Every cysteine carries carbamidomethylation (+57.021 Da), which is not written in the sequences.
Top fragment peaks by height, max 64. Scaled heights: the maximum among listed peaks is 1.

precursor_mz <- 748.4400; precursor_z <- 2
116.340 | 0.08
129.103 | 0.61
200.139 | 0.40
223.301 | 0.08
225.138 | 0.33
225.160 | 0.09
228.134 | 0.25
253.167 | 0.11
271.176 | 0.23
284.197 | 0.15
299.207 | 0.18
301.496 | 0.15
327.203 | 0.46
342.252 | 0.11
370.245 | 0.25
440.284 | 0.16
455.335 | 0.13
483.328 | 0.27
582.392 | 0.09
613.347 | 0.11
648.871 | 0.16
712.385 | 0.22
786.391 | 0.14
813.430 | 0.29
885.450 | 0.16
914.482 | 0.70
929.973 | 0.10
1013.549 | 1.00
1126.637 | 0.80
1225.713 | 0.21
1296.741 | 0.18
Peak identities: y6 (712.385), y7 (813.430), y8 (914.482), y9 (1013.549), y10 (1126.637), y11 (1225.713), y11²⁺ (613.347), y12 (1296.741), y12²⁺ (648.871), b2 (200.139), b3 (271.176), b4 (370.245), b5 (483.328), b6 (582.392), y1-H2O (129.103), b3-H2O (253.167), a4 (342.252), a5 (455.335), internal AVI (284.197), internal KAV (299.207)
Peptide: AKAVIVTTGSQHRK - confident
Mods: none
Calculated mass: 1494.8631 Da
Precursor error: +1.6 ppm
Explained intensity: 76%
Protein: Thioredoxin reductase (trxB, A0ABY6I8M1)
Observed mass: 1494.865 Da
Order not fixed by the main ion series: A1-K2, G9-K14

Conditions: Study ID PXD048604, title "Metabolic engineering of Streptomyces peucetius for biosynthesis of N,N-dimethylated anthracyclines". Biological source: Streptomyces peucetius subsp. caesius. The proteins underwent trypsin digestion. Instrument: Q Exactive HF, HCD.